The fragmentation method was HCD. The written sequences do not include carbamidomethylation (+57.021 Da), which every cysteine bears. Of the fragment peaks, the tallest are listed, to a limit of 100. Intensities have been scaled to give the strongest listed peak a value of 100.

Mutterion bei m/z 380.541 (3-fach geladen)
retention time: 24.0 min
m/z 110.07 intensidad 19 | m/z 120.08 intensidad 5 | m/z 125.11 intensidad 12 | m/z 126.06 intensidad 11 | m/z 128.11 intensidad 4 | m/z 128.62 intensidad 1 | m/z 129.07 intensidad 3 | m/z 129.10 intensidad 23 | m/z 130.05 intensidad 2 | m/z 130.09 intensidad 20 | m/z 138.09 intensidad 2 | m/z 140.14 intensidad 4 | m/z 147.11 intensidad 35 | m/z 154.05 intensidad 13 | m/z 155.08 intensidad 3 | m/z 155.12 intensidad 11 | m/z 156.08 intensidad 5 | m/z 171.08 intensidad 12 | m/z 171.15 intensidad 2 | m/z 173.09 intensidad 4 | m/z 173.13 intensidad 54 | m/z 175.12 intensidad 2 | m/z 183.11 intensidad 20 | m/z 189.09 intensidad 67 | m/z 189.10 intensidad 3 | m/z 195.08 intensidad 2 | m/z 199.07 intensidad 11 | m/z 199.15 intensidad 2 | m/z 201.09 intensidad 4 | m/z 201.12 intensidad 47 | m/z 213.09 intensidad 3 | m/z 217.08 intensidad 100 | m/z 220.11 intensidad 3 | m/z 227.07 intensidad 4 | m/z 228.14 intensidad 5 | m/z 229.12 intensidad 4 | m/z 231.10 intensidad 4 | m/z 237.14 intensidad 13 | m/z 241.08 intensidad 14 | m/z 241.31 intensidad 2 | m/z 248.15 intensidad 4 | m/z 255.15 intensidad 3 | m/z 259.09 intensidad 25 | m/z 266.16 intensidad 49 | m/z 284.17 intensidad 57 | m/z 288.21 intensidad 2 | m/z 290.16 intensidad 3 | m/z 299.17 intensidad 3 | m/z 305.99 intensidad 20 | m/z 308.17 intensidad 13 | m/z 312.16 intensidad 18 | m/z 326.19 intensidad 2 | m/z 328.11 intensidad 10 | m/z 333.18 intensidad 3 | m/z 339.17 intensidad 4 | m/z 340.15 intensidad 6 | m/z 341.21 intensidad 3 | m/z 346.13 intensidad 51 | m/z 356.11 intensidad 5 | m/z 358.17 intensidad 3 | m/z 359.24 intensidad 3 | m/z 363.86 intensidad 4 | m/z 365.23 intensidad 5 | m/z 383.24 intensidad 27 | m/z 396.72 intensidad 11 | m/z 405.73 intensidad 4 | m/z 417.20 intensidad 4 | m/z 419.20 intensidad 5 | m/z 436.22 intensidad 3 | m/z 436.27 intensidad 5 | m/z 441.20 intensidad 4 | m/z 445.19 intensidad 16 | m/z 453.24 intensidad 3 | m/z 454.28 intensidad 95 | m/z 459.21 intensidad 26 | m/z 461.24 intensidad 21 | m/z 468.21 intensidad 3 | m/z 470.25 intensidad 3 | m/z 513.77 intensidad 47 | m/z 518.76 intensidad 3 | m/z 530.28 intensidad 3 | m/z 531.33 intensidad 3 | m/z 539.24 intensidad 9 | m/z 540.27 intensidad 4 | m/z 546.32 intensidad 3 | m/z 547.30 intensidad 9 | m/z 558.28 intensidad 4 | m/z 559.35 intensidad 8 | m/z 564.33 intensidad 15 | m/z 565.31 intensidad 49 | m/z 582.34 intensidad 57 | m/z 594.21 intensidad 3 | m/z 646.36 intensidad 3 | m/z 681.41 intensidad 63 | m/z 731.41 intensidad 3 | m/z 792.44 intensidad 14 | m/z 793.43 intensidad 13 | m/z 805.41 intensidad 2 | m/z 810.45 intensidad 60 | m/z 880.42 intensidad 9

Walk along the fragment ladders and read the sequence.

For the precursor at m/z 380.541 in charge state 3+, the neutral mass is 1138.601 Da.

y fragments, read from the C-terminus, starting with one water and one proton (19.018):
y1 147.11: +128.09 = K
y2 284.17: +137.06 = H
y3 383.24: +99.07 = V
y4 454.28: +71.04 = A
y5 582.34: +128.06 = Q
y6 681.41: +99.07 = V
y7 810.45: +129.04 = E
Remainder from the last y ion to MH+: 329.16 = an unread stretch

b-ion ladder, read starting at the N-terminus, from a single proton (1.007):
b2 201.12: +200.11 = a gap, perhaps L/I + S, or T + V
b4 459.21: +258.09 = a mass that would fit E + E
b5 558.28: +99.07 = V

From b 201.12, y 810.45 and the neutral mass: 129.05 = E

Combined: [200.11 Da]EEVQAVHK. These steps give only the mass of each gap.

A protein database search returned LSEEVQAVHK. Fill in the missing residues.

LS accounts for the 200.11 gap (calc. 200.116).
The whole peptide comes to 1138.598 Da, against 1138.601 measured.

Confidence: near certain
Annotated peaks: 147.11 [y1+], 284.17 [y2+], 383.24 [y3+], 454.28 [y4+], 582.34 [y5+], 681.41 [y6+], 341.21 [y6++], 810.45 [y7+], 405.73 [y7++], 470.25 [y8++], 513.77 [y9++], 201.12 [b2+], 459.21 [b4+], 558.28 [b5+], 129.10 [y1-H2O+], 130.09 [y1-NH3+], 266.16 [y2-H2O+], 365.23 [y3-H2O+], 565.31 [y5-NH3+], 792.44 [y7-H2O+], 793.43 [y7-NH3+], 396.72 [y7-H2O++], 461.24 [y8-H2O++], 183.11 [b2-H2O+], 312.16 [b3-H2O+], 441.20 [b4-H2O+], 540.27 [b5-H2O+], 173.13 [a2+], 530.28 [a5+], 189.09 [int SE-CO], 199.07 [int SE-H2O], 217.08 [int SE], 228.14 [int VQ], 229.12 [int EV], 231.10 [int EE-CO], 237.14 [int VH], 241.08 [int EE-H2O], 259.09 [int EE], 299.17 [int VQA], 308.17 [int AVH], 328.11 [int SEE-H2O], 346.13 [int SEE], 445.19 [int SEEV], 110.07 [immonium H]